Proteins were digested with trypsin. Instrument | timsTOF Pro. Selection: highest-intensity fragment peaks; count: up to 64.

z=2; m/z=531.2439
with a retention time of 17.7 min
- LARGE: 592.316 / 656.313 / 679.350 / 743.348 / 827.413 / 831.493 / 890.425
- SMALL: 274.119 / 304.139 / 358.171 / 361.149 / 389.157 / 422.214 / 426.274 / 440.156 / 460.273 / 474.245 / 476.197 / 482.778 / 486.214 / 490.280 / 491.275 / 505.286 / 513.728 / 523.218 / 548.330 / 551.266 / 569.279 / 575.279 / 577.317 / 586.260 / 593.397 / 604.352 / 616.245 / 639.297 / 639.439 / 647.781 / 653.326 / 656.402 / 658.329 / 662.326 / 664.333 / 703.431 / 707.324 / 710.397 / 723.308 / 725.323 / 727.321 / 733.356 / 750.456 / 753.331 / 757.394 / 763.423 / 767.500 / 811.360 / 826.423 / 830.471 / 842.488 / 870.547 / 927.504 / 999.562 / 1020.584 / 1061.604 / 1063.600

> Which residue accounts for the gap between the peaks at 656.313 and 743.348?
Here the gap is 87.035, a match for serine (S) with its residue mass of 87.032.

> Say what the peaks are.
b(4)-NH3 389.157, y(3) 422.214, y(4)-CH4SO 505.286, y(4) 569.279, y(5)-CH4SO 592.316, y(5)-NH3 639.297, y(5) 656.313, y(6)-CH4SO 679.350, y(6)-H2O 725.323, y(6) 743.348, y(7)-CH4SO 826.423, y(7) 890.425

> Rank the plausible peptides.
GNFSSFM[+15.9949]QK [near certain, 99%]

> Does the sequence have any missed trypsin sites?
It has none.

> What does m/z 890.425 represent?
m/z 890.425 represents y(7), namely the last 7 residues (FSSFMQK), charge 1+.

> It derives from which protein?
Glutamine--fructose-6-phosphate aminotransferase [isomerizing] 1 (Gfpt1, P47856), residues 335 to 343.